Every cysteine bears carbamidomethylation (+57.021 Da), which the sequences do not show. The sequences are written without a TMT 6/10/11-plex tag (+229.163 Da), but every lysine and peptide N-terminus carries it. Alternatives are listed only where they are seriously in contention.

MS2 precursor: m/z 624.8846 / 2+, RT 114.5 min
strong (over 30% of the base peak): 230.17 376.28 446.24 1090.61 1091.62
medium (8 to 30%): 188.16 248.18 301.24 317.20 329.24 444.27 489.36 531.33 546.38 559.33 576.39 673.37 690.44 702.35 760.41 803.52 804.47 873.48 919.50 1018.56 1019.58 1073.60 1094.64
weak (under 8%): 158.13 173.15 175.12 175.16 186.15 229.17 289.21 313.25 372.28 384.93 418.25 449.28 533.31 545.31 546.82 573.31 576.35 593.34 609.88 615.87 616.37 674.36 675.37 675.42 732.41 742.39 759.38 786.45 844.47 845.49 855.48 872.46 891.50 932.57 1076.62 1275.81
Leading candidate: SEINSLK - 99%
Chemical formula: C49[13C]8H99N11[15N]2O17 | Mass error: +4.4 ppm | Intensity explained: 50% | Cleavages seen: 6 of 6 | Order not shown by the fragments: none
Interpreted peaks:
| m/z | ion |
|---|---|
| 230.17 | intact tag |
| 376.28 | y_1 |
| 446.24 | b_2 |
| 760.41 | b_5 |
| 690.44 | y_4 |
| 489.36 | y_2 |
| 673.37 | b_4 |
| 559.33 | b_3 |
| 576.39 | y_3 |
| 317.20 | b_1 |
| 803.52 | y_5 |
| 531.33 | a_3 |
| 873.48 | b_6 |
| 418.25 | a_2 |
| 616.37 | precursor-NH3^2 |
| 845.49 | a_6 |
| 289.21 | a_1 |
| 732.41 | a_5 |
| 932.57 | y_6 |
| 855.48 | b_6-H2O |
| 742.39 | b_5-H2O |
| 615.87 | precursor-H2O^2 |
Another precursor seems to contribute: VDEEGLK [z=2] - b_2 444.27, y_3 546.38, b_3 573.31, y_4 675.42, b_4 702.35, b_5 759.38, y_5 804.47, b_6 872.46, y_6 919.50

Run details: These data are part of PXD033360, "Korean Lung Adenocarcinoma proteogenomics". The material is from Homo sapiens. Experimental condition: material: lung tissue; clinical group: never-smoker lung adenocarcinoma without EGFR or ALK alteration; extract: tryptic peptides, high-pH reversed-phase fraction, global proteome; fraction: 20. Cleaved with trypsin. Instrument = Q Exactive; fragmentation = HCD.